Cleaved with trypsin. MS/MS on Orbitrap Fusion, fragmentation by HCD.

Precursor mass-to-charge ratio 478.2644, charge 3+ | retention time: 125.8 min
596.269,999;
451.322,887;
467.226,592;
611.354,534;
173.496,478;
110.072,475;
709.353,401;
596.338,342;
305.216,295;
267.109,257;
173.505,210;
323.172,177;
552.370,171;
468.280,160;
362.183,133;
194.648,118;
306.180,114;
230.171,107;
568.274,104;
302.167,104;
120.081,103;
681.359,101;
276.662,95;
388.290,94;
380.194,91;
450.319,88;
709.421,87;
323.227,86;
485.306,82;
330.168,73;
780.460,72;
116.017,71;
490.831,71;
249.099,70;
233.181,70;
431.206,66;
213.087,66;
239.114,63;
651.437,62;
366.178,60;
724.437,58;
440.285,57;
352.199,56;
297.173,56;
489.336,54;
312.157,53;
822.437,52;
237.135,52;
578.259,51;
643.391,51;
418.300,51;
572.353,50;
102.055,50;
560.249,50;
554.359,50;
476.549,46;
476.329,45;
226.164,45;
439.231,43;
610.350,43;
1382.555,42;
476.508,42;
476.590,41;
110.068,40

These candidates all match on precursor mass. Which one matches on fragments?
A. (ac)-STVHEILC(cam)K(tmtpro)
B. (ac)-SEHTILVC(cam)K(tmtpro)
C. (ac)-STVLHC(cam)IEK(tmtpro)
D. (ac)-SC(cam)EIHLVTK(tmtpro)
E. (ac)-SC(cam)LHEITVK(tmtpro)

A. Matched b and y ions per candidate: 10 for A, 7 for B, 3 for C, 5 for D and 4 for E.

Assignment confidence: confident, 99%
Assigned peaks:
- 102.06: a1
- 110.07: imm H
- 213.09: b2-H2O
- 226.16: y1(2+)
- 237.14: internal-VH
- 239.11: internal-HE-CO
- 249.10: internal-HE-H2O
- 267.11: internal-HE
- 305.22: tag ion
- 306.18: y2(2+)
- 312.16: b3-H2O
- 330.17: b3
- 362.18: internal-HEI-H2O
- 366.18: internal-VHE
- 380.19: internal-HEI
- 439.23: a4
- 451.32: y1
- 467.23: b4
- 568.27: a5
- 578.26: b5-H2O
- 596.27: b5
- 611.35: y2
- 681.36: a6
- 709.35: b6
- 724.44: y3
- 822.44: b7